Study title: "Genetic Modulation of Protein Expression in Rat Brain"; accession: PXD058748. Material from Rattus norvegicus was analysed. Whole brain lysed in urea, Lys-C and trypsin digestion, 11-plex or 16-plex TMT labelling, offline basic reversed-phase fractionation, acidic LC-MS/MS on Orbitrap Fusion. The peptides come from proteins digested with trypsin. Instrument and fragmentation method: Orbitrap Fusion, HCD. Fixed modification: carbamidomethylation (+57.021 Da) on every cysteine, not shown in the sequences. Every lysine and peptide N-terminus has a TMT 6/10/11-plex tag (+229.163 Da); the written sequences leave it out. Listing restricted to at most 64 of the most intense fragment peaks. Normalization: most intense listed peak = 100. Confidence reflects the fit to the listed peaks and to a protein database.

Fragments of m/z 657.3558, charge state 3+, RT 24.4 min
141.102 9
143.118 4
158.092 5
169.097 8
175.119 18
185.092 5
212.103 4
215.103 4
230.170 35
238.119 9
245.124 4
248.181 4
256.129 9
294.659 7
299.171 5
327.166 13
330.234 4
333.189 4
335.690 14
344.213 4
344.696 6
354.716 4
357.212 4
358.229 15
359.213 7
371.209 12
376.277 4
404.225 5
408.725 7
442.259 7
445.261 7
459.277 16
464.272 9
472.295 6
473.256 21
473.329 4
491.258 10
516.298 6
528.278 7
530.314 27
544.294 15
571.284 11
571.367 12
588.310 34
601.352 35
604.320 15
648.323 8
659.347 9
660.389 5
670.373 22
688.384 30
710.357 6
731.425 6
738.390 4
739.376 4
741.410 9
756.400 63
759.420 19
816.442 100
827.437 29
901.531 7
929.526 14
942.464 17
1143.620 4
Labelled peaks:
m/z 175.119: y1 +R
m/z 333.189: y3 +AS
m/z 404.225: y4 +A
m/z 491.258: y5 +S
m/z 588.310: y6 +P
m/z 294.659: y6++
m/z 659.347: y7 +A
m/z 756.400: y8 +P
m/z 827.437: y9 +A
m/z 942.464: y10 +D
m/z 358.229: b1 +Q
m/z 459.277: b2 +T
m/z 530.314: b3 +A
m/z 601.352: b4 +A
m/z 688.384: b5 +S
m/z 759.420: b6 +A
m/z 816.442: b7 +G
m/z 929.526: b8 +L
m/z 1143.620: b10 +VD
m/z 158.092: y1-NH3
m/z 245.124: y2-NH3
m/z 571.284: y6-NH3
m/z 738.390: y8-H2O
m/z 739.376: y8-NH3
m/z 670.373: b5-H2O
m/z 741.410: b6-H2O
m/z 330.234: a1
m/z 660.389: a5
m/z 731.425: a6
m/z 901.531: a8
m/z 141.102: int AP-CO
m/z 169.097: int AP
m/z 185.092: int PS
m/z 215.103: int VD
m/z 238.119: int APS-H2O
m/z 256.129: int APS
m/z 327.166: int APSA
m/z 230.170: tag ion
Possible sequences:
#1 QTAASAGLVDAPAPSAASR (near certain, 99%)
Share of listed intensity explained: 76%; Bond coverage: 17 of 18; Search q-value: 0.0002; Order not shown by the fragments: A17-S18